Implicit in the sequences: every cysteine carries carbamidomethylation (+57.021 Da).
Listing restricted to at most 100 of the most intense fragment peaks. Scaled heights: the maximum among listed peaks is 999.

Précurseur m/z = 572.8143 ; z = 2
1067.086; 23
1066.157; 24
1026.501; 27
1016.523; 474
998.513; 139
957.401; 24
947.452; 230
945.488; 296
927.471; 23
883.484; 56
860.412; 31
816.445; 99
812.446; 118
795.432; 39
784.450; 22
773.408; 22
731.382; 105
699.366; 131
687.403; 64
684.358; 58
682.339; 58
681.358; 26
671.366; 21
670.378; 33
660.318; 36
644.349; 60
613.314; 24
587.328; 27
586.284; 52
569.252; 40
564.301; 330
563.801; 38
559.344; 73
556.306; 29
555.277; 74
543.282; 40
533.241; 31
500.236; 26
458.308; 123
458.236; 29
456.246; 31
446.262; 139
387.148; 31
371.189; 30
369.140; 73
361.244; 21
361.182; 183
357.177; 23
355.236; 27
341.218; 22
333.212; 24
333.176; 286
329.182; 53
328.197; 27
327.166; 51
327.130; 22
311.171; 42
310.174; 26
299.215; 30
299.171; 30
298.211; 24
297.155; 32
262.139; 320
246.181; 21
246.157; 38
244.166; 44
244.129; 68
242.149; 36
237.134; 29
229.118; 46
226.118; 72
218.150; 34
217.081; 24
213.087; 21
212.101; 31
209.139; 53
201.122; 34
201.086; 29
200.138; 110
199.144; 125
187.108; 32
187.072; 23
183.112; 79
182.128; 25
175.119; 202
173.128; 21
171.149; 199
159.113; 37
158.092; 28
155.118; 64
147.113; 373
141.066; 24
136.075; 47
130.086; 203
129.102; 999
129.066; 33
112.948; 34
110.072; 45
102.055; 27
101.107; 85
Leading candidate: KAEEQLLADK (0.99)
Theoretical neutral mass: 1143.6136 Da; Precursor error: +0.4 ppm; Share of listed intensity explained: 63%; Backbone bonds with an ion: 9 of 9; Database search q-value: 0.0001; Source protein: Aspartate aminotransferase (AXG93_3384s1440, A0A176WEN9); Precursor neutral mass: 1143.614 Da; Residues the ladder does not order: none
Peak assignments:
- y1 +K, 147.113
- y2 +D, 262.139
- y3 +A, 333.176
- y4 +L, 446.262
- y5 +L, 559.344
- y6 +Q, 687.403
- y7 +E, 816.445
- y8 +E, 945.488
- y9 +A, 1016.523
- b2 +KA, 200.138
- b3 +E, 329.182
- b5 +EQ, 586.284
- b6 +L, 699.366
- b7 +L, 812.446
- b8 +A, 883.484
- b9 +D, 998.513
- y1-H2O, 129.102
- y1-NH3, 130.086
- y2-H2O, 244.129
- y6-NH3, 670.378
- y8-H2O, 927.471
- b2-H2O, 182.128
- b2-NH3, 183.112
- b3-H2O, 311.171
- b5-NH3, 569.252
- b6-H2O, 681.358
- b6-NH3, 682.339
- a1, 101.107
- a7, 784.450
- precursor-NH3^2+, 564.301
- int AD, 187.072
- int AE, 201.086
- int QL, 242.149
- int LLA, 298.211
- int QLL, 355.236
- int EEQ-H2O, 369.140
- int EQL, 371.189
- int EEQ, 387.148
- int EEQL, 500.236
- immonium E, 102.055

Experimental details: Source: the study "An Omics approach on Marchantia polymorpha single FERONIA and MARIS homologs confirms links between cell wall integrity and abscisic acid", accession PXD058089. Organism(s): Marchantia polymorpha. Sample details: run type: fraction series; material: thallus with rhizoids; pooled conditions: Tak-1, Tak-2, Mpfer-1, Mpmri-1; extract: strong cation exchange fractionation; fraction: SCX fraction 5. Enzymatic digestion was performed using trypsin. How were the spectra acquired? On Q Exactive Plus, using HCD.